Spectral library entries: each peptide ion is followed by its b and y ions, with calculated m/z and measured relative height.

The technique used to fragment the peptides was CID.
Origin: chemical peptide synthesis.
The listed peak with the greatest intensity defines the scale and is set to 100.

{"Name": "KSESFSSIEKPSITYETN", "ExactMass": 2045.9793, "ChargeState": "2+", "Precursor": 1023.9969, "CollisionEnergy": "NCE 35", "peaks": [[345.177, 4, "b3"], [363.151, 3, "y3"], [432.209, 2, "b4"], [498.238, 1, "b9^2+"], [526.214, 6, "y4"], [562.285, 6, "b10^2+"], [579.277, 13, "b5"], [591.288, 1, "y10^2+"], [627.262, 9, "y5"], [654.328, 1, "b12^2+"], [666.309, 10, "b6"], [691.346, 11, "y12^2+"], [710.870, 2, "b13^2+"], [734.862, 1, "y13^2+"], [740.346, 2, "y6"], [753.341, 14, "b7"], [761.393, 5, "b14^2+"], [808.396, 1, "y14^2+"], [827.378, 2, "y7"], [842.925, 18, "b15^2+"], [866.425, 45, "b8"], [907.446, 80, "b16^2+"], [916.433, 1, "y16^2+"], [924.431, 80, "y8"], [957.970, 61, "b17^2+"], [995.468, 67, "b9"], [1052.526, 33, "y9"], [1123.563, 100, "b10"], [1181.568, 23, "y10"], [1220.616, 3, "b11"], [1294.652, 9, "y11"], [1307.648, 4, "b12"], [1381.685, 10, "y12"], [1420.732, 33, "b13"], [1468.717, 12, "y13"], [1521.780, 12, "b14"], [1615.785, 2, "y14"], [1684.843, 4, "b15"], [1702.817, 4, "y15"], [1813.885, 2, "b16"], [1831.860, 1, "y16"], [1918.892, 2, "y17"]]}

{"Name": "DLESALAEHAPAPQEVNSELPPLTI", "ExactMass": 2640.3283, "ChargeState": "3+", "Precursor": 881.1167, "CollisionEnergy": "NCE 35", "peaks": [[346.234, 1, "y3"], [358.161, 1, "b3"], [443.286, 1, "y4"], [445.193, 1, "b4"], [483.730, 1, "b9^2+"], [516.230, 1, "b5"], [519.249, 1, "b10^2+"], [540.339, 36, "y5"], [567.775, 1, "b11^2+"], [603.293, 5, "b12^2+"], [629.314, 1, "b6"], [651.820, 1, "b13^2+"], [653.423, 8, "y6"], [700.351, 2, "b7"], [715.849, 1, "b14^2+"], [780.370, 3, "b15^2+"], [782.466, 1, "y7"], [829.905, 6, "b16^2+"], [869.498, 6, "y8"], [886.926, 1, "b17^2+"], [906.978, 1, "y17^2+"], [930.442, 3, "b18^2+"], [966.453, 1, "b9"], [971.499, 2, "y18^2+"], [983.541, 2, "y9"], [994.963, 10, "b19^2+"], [1007.018, 3, "y19^2+"], [1037.490, 6, "b10"], [1051.505, 100, "b20^2+"], [1063.560, 2, "y20^2+"], [1082.609, 2, "y10"], [1099.079, 1, "y21^2+"], [1100.032, 6, "b21^2+"], [1134.543, 1, "b11"], [1142.595, 2, "y22^2+"], [1148.558, 1, "b22^2+"], [1205.100, 43, "b23^2+"], [1205.580, 43, "b12"], [1211.652, 1, "y11"], [1255.624, 8, "b24^2+"], [1263.658, 1, "y24^2+"], [1302.632, 1, "b13"], [1339.710, 1, "y12"], [1430.691, 1, "b14"], [1436.763, 2, "y13"], [1507.800, 1, "y14"], [1559.734, 1, "b15"], [1604.853, 1, "y15"], [1658.802, 1, "b16"], [1772.845, 1, "b17"], [1988.920, 1, "b19"]]}

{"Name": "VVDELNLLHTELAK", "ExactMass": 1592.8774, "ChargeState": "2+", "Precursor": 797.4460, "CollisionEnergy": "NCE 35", "peaks": [[314.171, 4, "b3"], [331.234, 8, "y3"], [406.237, 1, "y7^2+"], [443.214, 7, "b4"], [460.277, 7, "y4"], [517.287, 1, "b9^2+"], [556.298, 6, "b5"], [561.324, 26, "y5"], [567.811, 2, "b10^2+"], [576.343, 8, "y10^2+"], [632.333, 11, "b11^2+"], [640.864, 17, "y11^2+"], [670.341, 6, "b6"], [698.378, 100, "y12^2+"], [698.383, 100, "y6"], [724.393, 3, "b13^2+"], [747.912, 10, "y13^2+"], [783.425, 14, "b7"], [811.467, 43, "y7"], [896.509, 10, "b8"], [924.551, 24, "y8"], [1033.568, 19, "b9"], [1038.594, 54, "y9"], [1134.615, 8, "b10"], [1151.678, 18, "y10"], [1263.658, 12, "b11"], [1280.721, 3, "y11"], [1376.742, 13, "b12"], [1395.748, 14, "y12"], [1447.779, 17, "b13"]]}

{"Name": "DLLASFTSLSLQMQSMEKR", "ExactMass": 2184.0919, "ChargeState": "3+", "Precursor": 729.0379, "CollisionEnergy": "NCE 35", "peaks": [[229.118, 7, "b2"], [282.152, 1, "y4^2+"], [303.214, 1, "y2"], [342.202, 10, "b3"], [413.239, 6, "b4"], [432.257, 1, "y3"], [455.218, 1, "y7^2+"], [500.271, 3, "b5"], [519.247, 1, "y8^2+"], [563.297, 1, "y4"], [575.789, 3, "y9^2+"], [619.305, 4, "y10^2+"], [647.340, 5, "b6"], [650.329, 2, "y5"], [675.847, 5, "y11^2+"], [719.363, 4, "y12^2+"], [748.388, 2, "b7"], [769.887, 18, "y13^2+"], [778.388, 1, "y6"], [835.420, 3, "b8"], [843.421, 20, "y14^2+"], [886.937, 65, "y15^2+"], [909.428, 1, "y7"], [922.456, 100, "y16^2+"], [948.504, 4, "b9"], [978.998, 71, "y17^2+"], [1005.997, 2, "b18^2+"], [1035.536, 3, "b10"], [1035.540, 3, "y18^2+"], [1037.487, 1, "y8"], [1148.620, 2, "b11"], [1150.571, 1, "y9"], [1237.603, 1, "y10"], [1276.678, 1, "b12"], [1407.719, 1, "b13"], [1535.777, 1, "b14"], [1538.766, 1, "y13"]]}

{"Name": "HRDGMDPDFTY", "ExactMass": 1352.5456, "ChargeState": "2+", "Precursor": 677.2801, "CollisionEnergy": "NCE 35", "peaks": [[283.129, 6, "y2"], [294.167, 3, "b2"], [299.132, 1, "b5^2+"], [356.645, 3, "b6^2+"], [409.194, 1, "b3"], [430.197, 4, "y3"], [462.685, 13, "b8^2+"], [466.216, 1, "b4"], [536.219, 29, "b9^2+"], [545.224, 1, "y4"], [586.743, 61, "b10^2+"], [597.256, 5, "b5"], [608.751, 1, "y10^2+"], [642.277, 61, "y5"], [712.283, 100, "b6"], [757.304, 2, "y6"], [809.336, 1, "b7"], [888.344, 1, "y7"], [924.363, 18, "b8"], [945.366, 1, "y8"], [1060.393, 2, "y9"], [1071.431, 11, "b9"], [1172.479, 1, "b10"], [1216.494, 1, "y10"]]}

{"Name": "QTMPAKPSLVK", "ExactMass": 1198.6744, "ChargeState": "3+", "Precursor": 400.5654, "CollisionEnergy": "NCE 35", "peaks": [[147.113, 4, "y1"], [230.114, 1, "b2"], [246.181, 1, "y2"], [272.179, 22, "y5^2+"], [329.173, 1, "b6^2+"], [336.226, 4, "y6^2+"], [359.265, 1, "y3"], [361.154, 1, "b3"], [371.745, 6, "y7^2+"], [377.699, 1, "b7^2+"], [420.271, 100, "y8^2+"], [446.297, 2, "y4"], [458.207, 1, "b4"], [477.758, 1, "b9^2+"], [485.791, 9, "y9^2+"], [527.292, 4, "b10^2+"], [529.244, 1, "b5"], [536.315, 4, "y10^2+"], [543.350, 40, "y5"], [657.339, 1, "b6"], [671.445, 1, "y6"], [742.482, 1, "y7"], [754.392, 1, "b7"], [839.535, 1, "y8"], [841.424, 1, "b8"], [954.508, 1, "b9"]]}

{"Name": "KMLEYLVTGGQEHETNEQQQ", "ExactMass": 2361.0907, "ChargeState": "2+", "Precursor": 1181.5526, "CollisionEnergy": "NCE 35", "peaks": [[373.227, 2, "b3"], [403.194, 2, "y3"], [502.269, 3, "b4"], [532.236, 2, "y4"], [546.792, 1, "b10^2+"], [646.279, 1, "y5"], [664.279, 1, "y11^2+"], [665.333, 7, "b5"], [675.342, 1, "b12^2+"], [743.314, 1, "y13^2+"], [743.872, 1, "b13^2+"], [747.327, 3, "y6"], [778.417, 16, "b6"], [808.393, 2, "b14^2+"], [849.390, 4, "y15^2+"], [858.917, 1, "b15^2+"], [876.369, 3, "y7"], [877.485, 37, "b7"], [915.938, 2, "b16^2+"], [978.533, 32, "b8"], [980.459, 9, "b17^2+"], [995.443, 2, "y17^2+"], [1013.428, 19, "y8"], [1035.554, 28, "b9"], [1044.489, 28, "b18^2+"], [1051.985, 3, "y18^2+"], [1092.576, 5, "b10"], [1108.518, 100, "b19^2+"], [1117.505, 27, "y19^2+"], [1142.471, 8, "y9"]]}

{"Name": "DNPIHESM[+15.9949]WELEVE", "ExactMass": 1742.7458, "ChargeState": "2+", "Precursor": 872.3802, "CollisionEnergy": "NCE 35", "peaks": [[247.129, 1, "y2"], [327.130, 1, "b3"], [376.171, 2, "y3"], [397.177, 1, "b7^2+"], [440.214, 1, "b4"], [489.255, 3, "y4"], [563.735, 1, "b9^2+"], [577.273, 2, "b5"], [618.298, 3, "y5"], [628.256, 9, "b10^2+"], [684.798, 16, "b11^2+"], [706.315, 2, "b6"], [709.319, 1, "y11^2+"], [749.319, 65, "b12^2+"], [757.845, 6, "y12^2+"], [793.348, 3, "b7"], [798.854, 100, "b13^2+"], [804.377, 4, "y6"], [814.867, 3, "y13^2+"], [940.383, 6, "b8"], [951.413, 1, "y7"], [1038.445, 1, "y8"], [1126.462, 8, "b9"], [1167.487, 1, "y9"], [1255.505, 14, "b10"], [1304.546, 1, "y10"], [1368.589, 12, "b11"], [1417.630, 1, "y11"], [1497.631, 13, "b12"], [1514.683, 1, "y12"], [1596.700, 1, "b13"]]}

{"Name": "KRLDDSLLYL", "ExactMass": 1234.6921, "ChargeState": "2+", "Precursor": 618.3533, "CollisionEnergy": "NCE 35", "peaks": [[285.203, 1, "b2"], [295.165, 29, "y2"], [358.190, 1, "b6^2+"], [398.287, 1, "b3"], [408.249, 2, "y3"], [414.732, 2, "b7^2+"], [471.274, 19, "b8^2+"], [513.314, 8, "b4"], [521.333, 2, "y4"], [552.806, 100, "b9^2+"], [554.306, 1, "y9^2+"], [608.365, 2, "y5"], [628.341, 12, "b5"], [715.373, 2, "b6"], [723.392, 1, "y6"], [828.457, 13, "b7"], [838.419, 1, "y7"], [941.541, 60, "b8"], [951.503, 1, "y8"], [1104.605, 2, "b9"], [1107.604, 1, "y9"]]}

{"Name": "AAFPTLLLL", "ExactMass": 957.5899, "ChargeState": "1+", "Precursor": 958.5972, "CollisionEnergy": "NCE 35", "peaks": [[358.270, 1, "y3"], [471.354, 4, "y4"], [488.250, 1, "b5"], [572.402, 2, "y5"], [601.334, 14, "b6"], [669.455, 18, "y6"], [714.419, 39, "b7"], [816.523, 9, "y7"], [827.503, 100, "b8"], [887.560, 1, "y8"]]}